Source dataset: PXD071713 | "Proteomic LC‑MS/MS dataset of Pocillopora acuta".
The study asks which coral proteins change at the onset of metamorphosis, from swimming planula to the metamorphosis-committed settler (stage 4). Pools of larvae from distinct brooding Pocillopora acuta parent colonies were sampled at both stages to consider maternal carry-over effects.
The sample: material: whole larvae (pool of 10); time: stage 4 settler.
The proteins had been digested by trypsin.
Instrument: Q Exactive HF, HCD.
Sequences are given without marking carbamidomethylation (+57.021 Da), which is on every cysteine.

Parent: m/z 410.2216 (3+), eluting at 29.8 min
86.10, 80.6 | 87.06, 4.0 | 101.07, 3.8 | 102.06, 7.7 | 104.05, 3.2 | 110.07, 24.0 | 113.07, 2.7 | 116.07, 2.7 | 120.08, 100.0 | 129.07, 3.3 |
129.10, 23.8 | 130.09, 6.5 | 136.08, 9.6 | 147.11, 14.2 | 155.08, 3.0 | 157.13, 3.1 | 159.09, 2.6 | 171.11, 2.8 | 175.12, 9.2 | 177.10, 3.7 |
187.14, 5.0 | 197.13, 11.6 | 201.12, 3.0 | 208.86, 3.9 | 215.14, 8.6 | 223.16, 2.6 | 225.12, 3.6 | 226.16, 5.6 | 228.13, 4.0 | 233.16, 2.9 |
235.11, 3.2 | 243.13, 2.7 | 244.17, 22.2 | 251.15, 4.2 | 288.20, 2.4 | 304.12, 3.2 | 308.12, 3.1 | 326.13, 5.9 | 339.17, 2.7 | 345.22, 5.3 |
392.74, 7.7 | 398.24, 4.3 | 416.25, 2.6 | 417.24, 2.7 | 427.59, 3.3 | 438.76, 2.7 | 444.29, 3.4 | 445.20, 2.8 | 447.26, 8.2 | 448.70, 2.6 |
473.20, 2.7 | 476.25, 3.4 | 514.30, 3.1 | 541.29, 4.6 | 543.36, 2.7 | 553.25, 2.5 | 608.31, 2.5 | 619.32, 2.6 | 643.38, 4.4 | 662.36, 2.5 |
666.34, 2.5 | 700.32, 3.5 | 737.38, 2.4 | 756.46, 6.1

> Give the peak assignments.
147.11 [y1 +K], 244.17 [y2 +P], 345.22 [y3 +T], 416.25 [y4 +A], 643.38 [y6 +NI], 756.46 [y7 +L], 447.26 [y8++ +H], 541.29 [y10++ +GM], 473.20 [b4], 700.32 [b6 +LN], 129.10 [y1-H2O], 130.09 [y1-NH3], 226.16 [y2-H2O], 398.24 [y4-H2O], 438.76 [y8-NH3++], 177.10 [a2], 445.20 [a4], 223.16 [int. HL-CO], 228.13 [int. LN], 251.15 [int. HL], 326.13 [int. GMH], 86.10 [immonium L/I], 87.06 [immonium N], 104.05 [immonium M], 110.07 [immonium H], 120.08 [immonium F]

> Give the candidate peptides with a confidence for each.
FGMHLNIATPK
ID confidence: very strong, 99%

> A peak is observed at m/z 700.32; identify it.
The ion b6 gives the peak at m/z 700.32; it corresponds to the first 6 residues (FGMHLN), charge 1+.

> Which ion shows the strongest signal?
The signal at m/z 120.08 is annotated immonium F: the immonium ion of phenylalanine.

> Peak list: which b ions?
b4 and b6.

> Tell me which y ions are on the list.
y1, y2, y3, y4, y6, y7, y8 and y10.